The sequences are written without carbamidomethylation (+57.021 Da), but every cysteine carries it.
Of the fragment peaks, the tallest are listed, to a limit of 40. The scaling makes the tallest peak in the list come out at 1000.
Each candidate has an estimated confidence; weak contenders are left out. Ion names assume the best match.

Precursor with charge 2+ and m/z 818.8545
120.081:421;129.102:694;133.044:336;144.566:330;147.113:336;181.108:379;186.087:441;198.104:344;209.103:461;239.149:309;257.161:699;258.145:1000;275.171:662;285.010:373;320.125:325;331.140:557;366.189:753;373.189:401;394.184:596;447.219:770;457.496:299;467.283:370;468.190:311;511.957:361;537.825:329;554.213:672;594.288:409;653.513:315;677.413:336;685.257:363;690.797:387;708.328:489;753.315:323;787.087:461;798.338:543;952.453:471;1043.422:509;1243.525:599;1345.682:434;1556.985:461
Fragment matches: y1 +K at 147.113; y2 +Q at 275.171; y4 +GD at 447.219; y5 +F at 594.288; y6 +N at 708.328; y8 +LM at 952.453; y10 +CM at 1243.525; y11++ +H at 690.797; b2 +AN at 186.087; b4 +AH at 394.184; b5 +C at 554.213; b6 +M at 685.257; b7 +L at 798.338; b9 +MN at 1043.422; y1-H2O at 129.102; y2-H2O at 257.161; y2-NH3 at 258.145; a4 at 366.189; int(AH-CO) at 181.108; int(AH) at 209.103; int(FGD) at 320.125; F immonium at 120.081; C(cam) immonium at 133.044
Proposed peptides:
* ANAHCMLMNFGDQK, 99%
PTMs: only the fixed ones | Formula: C67H105N21O21S3 | Error: -0.7 ppm | Share of listed intensity explained: 66% | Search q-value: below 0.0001 | Observed mass: 1635.694 Da

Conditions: Taxonomy: Dicentrarchus labrax. Experimental condition: material: liver; time: 85 days of feeding. Proteins were cut into peptides with trypsin. Data acquired on Q Exactive.